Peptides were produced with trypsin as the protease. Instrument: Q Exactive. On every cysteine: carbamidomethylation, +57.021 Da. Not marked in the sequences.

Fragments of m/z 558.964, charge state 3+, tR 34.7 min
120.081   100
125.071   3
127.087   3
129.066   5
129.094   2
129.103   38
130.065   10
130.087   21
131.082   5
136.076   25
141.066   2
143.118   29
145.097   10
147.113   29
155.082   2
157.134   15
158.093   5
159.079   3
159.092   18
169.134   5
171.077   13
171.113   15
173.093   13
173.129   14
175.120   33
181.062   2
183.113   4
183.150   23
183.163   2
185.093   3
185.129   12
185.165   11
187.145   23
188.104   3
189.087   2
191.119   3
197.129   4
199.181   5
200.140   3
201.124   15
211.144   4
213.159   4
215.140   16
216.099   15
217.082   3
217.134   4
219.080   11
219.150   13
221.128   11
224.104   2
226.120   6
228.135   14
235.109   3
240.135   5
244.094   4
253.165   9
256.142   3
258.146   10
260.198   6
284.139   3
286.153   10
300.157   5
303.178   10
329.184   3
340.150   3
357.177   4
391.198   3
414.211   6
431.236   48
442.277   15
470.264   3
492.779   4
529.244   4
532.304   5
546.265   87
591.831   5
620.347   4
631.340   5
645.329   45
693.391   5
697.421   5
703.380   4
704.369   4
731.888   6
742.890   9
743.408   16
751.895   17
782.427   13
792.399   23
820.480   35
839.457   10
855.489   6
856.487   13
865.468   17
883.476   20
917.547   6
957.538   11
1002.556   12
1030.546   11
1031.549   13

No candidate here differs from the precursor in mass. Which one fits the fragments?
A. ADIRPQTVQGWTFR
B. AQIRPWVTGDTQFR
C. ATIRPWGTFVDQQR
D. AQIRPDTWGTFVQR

(C)
b and y ion matches: 3 for A, 1 for B, 12 for C and 3 for D.

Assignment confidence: almost certain, 99%
Fragment annotation: 120.081: Imm-F; 145.097: a2; 155.082: b2-18; 158.093: y1-17; 159.092: Imm-W; 173.093: b2; 175.120: y1; 187.145: internal TI-28; 197.129: internal TI-18; 215.140: internal TI; 216.099: internal DQ-28; 244.094: internal DQ; 256.142: internal PW-28; 284.139: internal PW; 286.153: y2-17; 303.178: y2; 414.211: y3-17; 431.236: y3; 442.277: b4; 529.244: y4-17; 546.265: y4; 645.329: y5; 742.890: y12-18^2; 751.895: y12^2; 782.427: b7; 792.399: y6; 855.489: a8; 865.468: b8-18; 883.476: b8; 1002.556: a9; 1030.546: b9; 1031.549: b9+i